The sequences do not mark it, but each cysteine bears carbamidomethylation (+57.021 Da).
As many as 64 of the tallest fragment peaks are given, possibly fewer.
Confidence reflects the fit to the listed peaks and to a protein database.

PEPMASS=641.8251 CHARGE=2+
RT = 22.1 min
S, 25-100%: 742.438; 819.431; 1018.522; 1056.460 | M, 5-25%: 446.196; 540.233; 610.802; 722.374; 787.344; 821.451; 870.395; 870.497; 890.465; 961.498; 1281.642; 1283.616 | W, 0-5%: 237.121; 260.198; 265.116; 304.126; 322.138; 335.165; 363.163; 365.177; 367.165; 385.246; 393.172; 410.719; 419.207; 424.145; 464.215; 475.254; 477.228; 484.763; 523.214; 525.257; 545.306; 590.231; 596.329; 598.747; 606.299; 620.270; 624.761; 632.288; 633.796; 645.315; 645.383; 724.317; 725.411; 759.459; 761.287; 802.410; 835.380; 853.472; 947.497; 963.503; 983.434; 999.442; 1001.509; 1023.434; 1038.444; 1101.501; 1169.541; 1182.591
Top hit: TYGAAPYAAELR
Confidence in the match: 99%
Mods: none
Calculated monoisotopic mass: 1281.6354 Da
Explained intensity: 52%
Bond coverage: 6 of 11
Organism: Periconia digitata
Measured neutral mass: 1281.636 Da
Residues the ladder does not order: T1-Y2, A8-R12
Peak assignments:
722.37,y6
819.43,y7
890.47,y8
961.50,y9
1018.52,y10
265.12,b2
322.14,b3
393.17,b4
464.22,b5
724.32,b7
802.41,y7-NH3
1001.51,y10-NH3
304.13,b3-H2O
446.20,b5-H2O
237.12,a2
365.18,a4
363.16,internal YGAA
645.32,internal PYAAEL

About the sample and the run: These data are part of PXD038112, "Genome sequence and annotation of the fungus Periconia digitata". Taxon: Periconia digitata. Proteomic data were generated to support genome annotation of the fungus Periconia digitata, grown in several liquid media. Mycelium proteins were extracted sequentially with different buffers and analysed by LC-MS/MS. The sample: strain: Y3 (CNCM I-4278); material: mycelium. Digestion: trypsin. Measurements were performed with timsTOF Pro as the instrument.